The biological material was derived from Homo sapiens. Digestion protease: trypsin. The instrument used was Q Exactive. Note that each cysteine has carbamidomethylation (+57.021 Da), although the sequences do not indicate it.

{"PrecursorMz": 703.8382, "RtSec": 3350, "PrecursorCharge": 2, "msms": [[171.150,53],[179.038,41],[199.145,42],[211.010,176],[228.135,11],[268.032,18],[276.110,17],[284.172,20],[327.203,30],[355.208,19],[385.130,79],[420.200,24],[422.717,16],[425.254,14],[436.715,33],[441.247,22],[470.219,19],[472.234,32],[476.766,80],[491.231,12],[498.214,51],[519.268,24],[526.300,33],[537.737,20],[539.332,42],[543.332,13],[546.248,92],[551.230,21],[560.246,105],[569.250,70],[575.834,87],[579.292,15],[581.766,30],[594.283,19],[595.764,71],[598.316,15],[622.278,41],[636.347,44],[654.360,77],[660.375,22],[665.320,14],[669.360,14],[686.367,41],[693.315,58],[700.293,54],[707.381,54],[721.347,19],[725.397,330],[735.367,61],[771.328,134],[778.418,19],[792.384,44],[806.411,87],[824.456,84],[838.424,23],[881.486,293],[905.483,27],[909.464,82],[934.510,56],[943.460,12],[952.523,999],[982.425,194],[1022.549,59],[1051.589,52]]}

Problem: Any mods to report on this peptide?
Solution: No modification to report.

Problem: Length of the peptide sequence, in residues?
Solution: The peptide is 13 residues long.

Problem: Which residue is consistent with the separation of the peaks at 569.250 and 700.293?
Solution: The difference is 131.043, which corresponds to methionine (M), residue mass 131.040.

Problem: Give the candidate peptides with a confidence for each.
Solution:
* SCHLAMAPNHAVV, 99%

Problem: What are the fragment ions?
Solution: 199.145 y2-H2O; 385.130 b3; 420.200 internal APNH; 425.254 y4; 470.219 a4; 498.214 b4; 519.268 internal PNHAV; 560.246 b10++; 569.250 b5; 595.764 b11++; 636.347 y6; 700.293 b6; 707.381 y7; 771.328 b7; 838.424 y8; 909.464 y9; 982.425 b9; 1022.549 y10

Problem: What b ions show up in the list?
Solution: b3, b4, b5, b6, b7, b9, b10 and b11.

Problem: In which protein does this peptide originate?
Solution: Lactotransferrin (LTF, P02788), residues 607 to 619.

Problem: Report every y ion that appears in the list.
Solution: y4, y6, y7, y8, y9 and y10.

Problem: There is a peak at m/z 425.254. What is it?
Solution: The ion y4 accounts for m/z 425.254: the last 4 residues (HAVV), charge 1+.